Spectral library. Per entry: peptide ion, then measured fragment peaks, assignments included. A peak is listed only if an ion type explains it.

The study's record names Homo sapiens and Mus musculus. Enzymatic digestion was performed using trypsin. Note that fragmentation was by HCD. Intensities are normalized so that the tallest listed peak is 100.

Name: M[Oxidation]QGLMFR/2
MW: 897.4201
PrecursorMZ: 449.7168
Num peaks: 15
120.081 18 imm F
158.092 5 y1-NH3
175.119 32 y1
212.103 10 b2-CH4SO
259.074 5 b2-NH3
276.102 11 b2
305.161 11 y2-NH3
322.186 37 y2
417.716 6 parent-CH4SO^2
453.227 36 y3
566.312 27 y4
606.312 4 y5-NH3
623.333 100 y5
734.367 29 y6-NH3
751.390 24 y6
Confidence: 0.99